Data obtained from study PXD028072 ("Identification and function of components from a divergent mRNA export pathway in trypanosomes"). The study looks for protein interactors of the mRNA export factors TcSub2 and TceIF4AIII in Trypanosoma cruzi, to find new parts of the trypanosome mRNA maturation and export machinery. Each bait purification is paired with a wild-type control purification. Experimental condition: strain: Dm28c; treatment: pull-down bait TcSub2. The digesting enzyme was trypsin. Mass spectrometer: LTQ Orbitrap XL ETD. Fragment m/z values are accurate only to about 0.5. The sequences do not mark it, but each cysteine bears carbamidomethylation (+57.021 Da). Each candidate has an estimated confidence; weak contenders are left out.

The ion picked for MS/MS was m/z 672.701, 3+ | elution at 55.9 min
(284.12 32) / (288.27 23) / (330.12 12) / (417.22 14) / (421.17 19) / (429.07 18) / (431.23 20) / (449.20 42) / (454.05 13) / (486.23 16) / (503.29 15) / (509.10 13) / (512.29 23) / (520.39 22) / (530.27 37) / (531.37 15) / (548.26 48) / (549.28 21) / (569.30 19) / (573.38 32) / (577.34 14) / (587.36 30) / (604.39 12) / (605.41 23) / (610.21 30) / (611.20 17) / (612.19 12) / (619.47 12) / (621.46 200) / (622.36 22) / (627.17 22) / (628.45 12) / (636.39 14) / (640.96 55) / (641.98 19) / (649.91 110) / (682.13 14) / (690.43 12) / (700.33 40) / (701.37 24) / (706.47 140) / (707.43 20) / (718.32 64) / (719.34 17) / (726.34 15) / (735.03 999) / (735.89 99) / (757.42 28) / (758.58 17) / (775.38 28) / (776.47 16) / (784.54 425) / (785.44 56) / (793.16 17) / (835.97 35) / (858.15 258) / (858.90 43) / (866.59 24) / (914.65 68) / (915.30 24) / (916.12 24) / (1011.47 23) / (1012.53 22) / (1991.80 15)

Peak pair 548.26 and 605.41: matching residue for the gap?
Gap 57.15: glycine (G), residue mass 57.02.

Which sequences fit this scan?
TSLFVGLGPAGGAISDRELR
Confidence: 99%

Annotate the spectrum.
y15 2+ (735.03) | y16 2+ (784.54) | y17 2+ (858.15) | y12 2+ or b14 2+ (621.46) | y14 2+ (706.47) | y13 2+ (649.91) | y18 2+ (914.65) | b7 (718.32) | y13-H2O 2+ (640.96) | b5 (548.26) | b4 (449.20) | b7-H2O (700.33) | b5-H2O (530.27) | b3-H2O (284.12) | y4 (573.38) | y18 3+ (610.21) | b6-H2O (587.36) | b7-H2O 13C (701.37) | y2 (288.27) | b6 (605.41) | b5 13C (549.28) | b4-H2O (431.23) | b7 13C (719.34) | b5-H2O 13C (531.37) | y3 (417.22)

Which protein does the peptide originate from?
Splicing factor TSR1 (TCDM_01758, V5B896), residues 133 to 152.

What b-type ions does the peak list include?
b4, b5, b6 and b7.

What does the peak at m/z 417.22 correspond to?
The annotation at m/z 417.22 is y3, which stands for the last 3 residues (ELR), charge 1+.

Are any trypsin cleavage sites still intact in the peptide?
Uncut after R17; total 1.